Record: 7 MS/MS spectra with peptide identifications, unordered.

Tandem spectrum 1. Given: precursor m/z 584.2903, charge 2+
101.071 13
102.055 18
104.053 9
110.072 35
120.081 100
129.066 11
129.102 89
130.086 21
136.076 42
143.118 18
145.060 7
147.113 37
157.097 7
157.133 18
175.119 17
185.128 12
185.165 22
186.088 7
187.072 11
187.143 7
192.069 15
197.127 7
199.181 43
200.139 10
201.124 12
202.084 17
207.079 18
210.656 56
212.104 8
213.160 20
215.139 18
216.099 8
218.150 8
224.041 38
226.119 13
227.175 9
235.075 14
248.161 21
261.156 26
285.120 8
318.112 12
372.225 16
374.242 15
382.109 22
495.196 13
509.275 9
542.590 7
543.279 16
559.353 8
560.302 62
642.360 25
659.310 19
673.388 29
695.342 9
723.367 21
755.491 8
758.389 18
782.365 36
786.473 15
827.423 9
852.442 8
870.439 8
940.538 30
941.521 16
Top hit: M[Oxidation]SM[Oxidation]LIGELNK
Confidence: 99%
Explained peaks: 102.055 (immonium E); 104.053 (immonium M); 129.102 (y1-H2O); 130.086 (y1-NH3); 147.113 (y1); 207.079 (a2); 235.075 (b2); 261.156 (y2); 318.112 (b3-CH4SO); 374.242 (y3); 382.109 (b3); 495.196 (b4); 543.279 (y5-NH3); 560.302 (y5); 673.388 (y6); 786.473 (y7)

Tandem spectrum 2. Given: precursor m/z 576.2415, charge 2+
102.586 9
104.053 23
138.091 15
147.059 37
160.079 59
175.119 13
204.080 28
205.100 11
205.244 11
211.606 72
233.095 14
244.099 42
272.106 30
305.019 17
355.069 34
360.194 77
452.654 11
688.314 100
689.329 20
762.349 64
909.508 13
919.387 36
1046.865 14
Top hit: MTGC[+71.0371]PNGC[+71.0371]AR
Confidence: 90%
Explained peaks: 104.053 (immonium M); 175.119 (y1); 205.100 (a2); 233.095 (b2); 272.106 (b3-H2O); 688.314 (y6); 919.387 (y8)

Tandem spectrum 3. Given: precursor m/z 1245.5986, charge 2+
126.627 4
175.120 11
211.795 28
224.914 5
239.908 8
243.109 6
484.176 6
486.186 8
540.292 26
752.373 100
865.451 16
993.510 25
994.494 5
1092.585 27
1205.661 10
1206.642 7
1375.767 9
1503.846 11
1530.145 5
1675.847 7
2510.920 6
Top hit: GGQGSDPDTGDGAGLLVQIPDAFFR
Confidence: 90%
Explained peaks: 175.120 (y1); 243.109 (b3); 484.176 (b6-H2O); 540.292 (y4); 752.373 (y6); 865.451 (y7); 993.510 (y8); 1092.585 (y9); 1205.661 (y10); 1375.767 (y12); 1503.846 (y14); 1675.847 (y16)

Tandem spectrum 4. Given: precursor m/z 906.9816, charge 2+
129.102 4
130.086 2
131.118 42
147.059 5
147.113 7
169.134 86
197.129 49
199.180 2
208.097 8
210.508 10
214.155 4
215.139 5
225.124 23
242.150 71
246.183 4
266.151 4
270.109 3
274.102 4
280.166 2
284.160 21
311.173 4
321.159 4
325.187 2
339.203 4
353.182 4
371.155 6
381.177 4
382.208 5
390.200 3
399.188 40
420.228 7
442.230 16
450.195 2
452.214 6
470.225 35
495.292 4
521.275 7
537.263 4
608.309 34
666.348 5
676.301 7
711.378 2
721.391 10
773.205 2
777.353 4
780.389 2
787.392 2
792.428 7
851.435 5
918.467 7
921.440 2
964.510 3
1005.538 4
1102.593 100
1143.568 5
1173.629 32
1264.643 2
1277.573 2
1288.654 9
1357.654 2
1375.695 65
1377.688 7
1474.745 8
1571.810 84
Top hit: IQPVSDAPVNAISTC[+71.0371]VK
Confidence: 90%
Explained peaks: 129.102 (y1-H2O); 130.086 (y1-NH3); 147.113 (y1); 169.134 (int. PV-CO); 197.129 (int. PV); 214.155 (a2); 225.124 (b2-NH3); 242.150 (b2); 246.183 (y2); 266.151 (int. PVS-H2O); 274.102 (int. SDA); 284.160 (int. PVS); 311.173 (int. PVN); 325.187 (int. QPV); 339.203 (b3); 371.155 (int. SDAP); 382.208 (int. APVN); 399.188 (int. PVSD); 420.228 (y3); 470.225 (int. PVSDA); 495.292 (int. PVNAI); 521.275 (y4); 608.309 (y5); 721.391 (y6); 792.428 (y7); 1005.538 (y9); 1102.593 (y10); 1173.629 (y11); 1288.654 (y12); 1375.695 (y13); 1474.745 (y14); 1571.810 (y15)

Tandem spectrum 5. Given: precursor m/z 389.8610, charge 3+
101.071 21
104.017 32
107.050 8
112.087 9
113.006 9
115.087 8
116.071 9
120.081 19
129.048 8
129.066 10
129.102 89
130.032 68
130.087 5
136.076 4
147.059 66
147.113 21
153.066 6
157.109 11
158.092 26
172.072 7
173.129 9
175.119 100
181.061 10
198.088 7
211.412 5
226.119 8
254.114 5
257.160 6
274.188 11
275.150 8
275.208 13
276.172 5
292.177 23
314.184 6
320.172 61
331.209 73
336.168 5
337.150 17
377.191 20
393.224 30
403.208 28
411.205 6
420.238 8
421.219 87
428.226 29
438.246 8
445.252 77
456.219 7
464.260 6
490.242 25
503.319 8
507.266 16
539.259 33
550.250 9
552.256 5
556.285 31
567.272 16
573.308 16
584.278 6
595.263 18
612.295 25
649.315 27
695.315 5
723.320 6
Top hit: RYTC[+71.0371]QNGVR
Confidence: 90%
Explained peaks: 101.071 (immonium Q); 112.087 (immonium R-NH3); 136.076 (immonium Y); 157.109 (y1-H2O); 158.092 (y1-NH3); 172.072 (int. NG); 175.119 (y1); 257.160 (y2-NH3); 274.188 (y2); 292.177 (a2); 314.184 (y3-NH3); 320.172 (b2); 331.209 (y3); 393.224 (a3); 403.208 (b3-H2O); 421.219 (b3); 428.226 (y4-NH3); 445.252 (y4); 556.285 (y5-NH3); 567.272 (a4); 573.308 (y5); 595.263 (b4); 723.320 (b5)

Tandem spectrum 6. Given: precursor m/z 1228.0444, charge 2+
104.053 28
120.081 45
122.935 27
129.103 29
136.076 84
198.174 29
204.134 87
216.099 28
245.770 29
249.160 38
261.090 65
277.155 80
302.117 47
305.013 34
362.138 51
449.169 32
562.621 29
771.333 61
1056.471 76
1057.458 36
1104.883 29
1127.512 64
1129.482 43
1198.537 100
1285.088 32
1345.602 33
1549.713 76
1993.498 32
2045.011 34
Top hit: STMETNIEGFFAAGDIC[+71.0371]TYEGK
Confidence: 90%
Explained peaks: 104.053 (immonium M); 120.081 (immonium F); 129.103 (y1-H2O); 136.076 (immonium Y); 204.134 (y2); 216.099 (int. TN); 261.090 (int. ME); 302.117 (b3-H2O); 362.138 (int. TME); 449.169 (b4); 771.333 (y6); 1056.471 (y9); 1127.512 (y10); 1198.537 (y11); 1345.602 (y12); 1549.713 (y14)

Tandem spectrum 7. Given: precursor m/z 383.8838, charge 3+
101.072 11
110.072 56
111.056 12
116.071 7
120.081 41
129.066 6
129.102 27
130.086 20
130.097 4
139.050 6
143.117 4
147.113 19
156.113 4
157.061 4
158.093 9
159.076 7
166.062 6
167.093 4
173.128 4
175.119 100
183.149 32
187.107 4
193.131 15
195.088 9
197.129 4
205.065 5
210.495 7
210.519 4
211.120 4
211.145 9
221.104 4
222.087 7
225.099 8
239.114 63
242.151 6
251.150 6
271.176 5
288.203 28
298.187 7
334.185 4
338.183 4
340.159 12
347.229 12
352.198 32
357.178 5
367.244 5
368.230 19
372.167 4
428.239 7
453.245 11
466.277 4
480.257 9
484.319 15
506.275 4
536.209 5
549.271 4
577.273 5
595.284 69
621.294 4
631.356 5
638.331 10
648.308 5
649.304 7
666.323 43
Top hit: THLQDAVPIR
Confidence: 99%
Explained peaks: 101.072 (immonium Q); 110.072 (immonium H); 111.056 (b2-H2O^2); 158.093 (y1-NH3); 175.119 (y1); 183.149 (int. PI-CO); 193.131 (y3^2); 197.129 (int. VP); 211.120 (a2); 211.145 (int. PI); 221.104 (b2-H2O); 239.114 (b2); 242.151 (int. LQ); 251.150 (int. HL); 271.176 (y2-NH3); 288.203 (y2); 334.185 (b3-H2O); 352.198 (b3); 357.178 (int. LQD); 367.244 (y3-H2O); 368.230 (y3-NH3); 480.257 (b4); 484.319 (y4); 577.273 (b5-H2O); 595.284 (b5); 648.308 (b6-H2O); 666.323 (b6)

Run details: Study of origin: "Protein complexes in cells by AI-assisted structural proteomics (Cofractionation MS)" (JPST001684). The specimen is from Bacillus subtilis subsp. subtilis str. 168. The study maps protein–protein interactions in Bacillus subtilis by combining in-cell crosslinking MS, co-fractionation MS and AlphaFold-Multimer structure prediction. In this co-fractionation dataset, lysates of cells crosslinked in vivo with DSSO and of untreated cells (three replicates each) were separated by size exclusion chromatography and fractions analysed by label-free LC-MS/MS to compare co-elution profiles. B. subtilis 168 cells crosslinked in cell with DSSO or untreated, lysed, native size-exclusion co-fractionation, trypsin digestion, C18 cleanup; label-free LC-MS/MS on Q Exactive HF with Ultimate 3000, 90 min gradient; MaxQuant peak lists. The protease here was trypsin.